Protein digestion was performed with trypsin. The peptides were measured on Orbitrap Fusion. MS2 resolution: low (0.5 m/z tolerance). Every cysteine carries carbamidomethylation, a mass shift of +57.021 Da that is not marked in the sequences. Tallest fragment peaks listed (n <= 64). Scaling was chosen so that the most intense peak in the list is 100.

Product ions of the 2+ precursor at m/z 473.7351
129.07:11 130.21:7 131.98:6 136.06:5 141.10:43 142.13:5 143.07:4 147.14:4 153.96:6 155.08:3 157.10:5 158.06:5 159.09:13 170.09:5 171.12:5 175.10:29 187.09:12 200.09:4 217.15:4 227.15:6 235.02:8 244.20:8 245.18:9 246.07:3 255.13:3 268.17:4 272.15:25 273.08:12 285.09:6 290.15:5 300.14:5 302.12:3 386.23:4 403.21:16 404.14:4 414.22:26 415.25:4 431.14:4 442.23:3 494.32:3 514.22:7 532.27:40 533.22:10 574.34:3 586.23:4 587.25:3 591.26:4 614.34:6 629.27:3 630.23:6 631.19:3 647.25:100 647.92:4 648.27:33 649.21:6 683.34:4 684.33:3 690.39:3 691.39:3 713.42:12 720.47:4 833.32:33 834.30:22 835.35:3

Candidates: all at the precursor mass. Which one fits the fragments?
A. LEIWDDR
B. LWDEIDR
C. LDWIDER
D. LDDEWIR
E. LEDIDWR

B, i.e. LWDEIDR. In terms of matched b and y ions, the counts are 4 for A, 8 for B, 4 for C, 3 for D and 3 for E.

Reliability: 0.99
Assigned peaks:
157.10 → y1-H2O+
159.09 → imm. W
175.10 → y1+
272.15 → a2+ or y2-H2O+
290.15 → y2+
300.14 → b2+
386.23 → y3-NH3+
403.21 → y3+
404.14 → y3+ isotope
514.22 → y4-H2O+
532.27 → y4+
533.22 → y4+ isotope
630.23 → y5-NH3+
631.19 → y5-NH3+ isotope
647.25 → y5+
833.32 → y6+
834.30 → y6+ isotope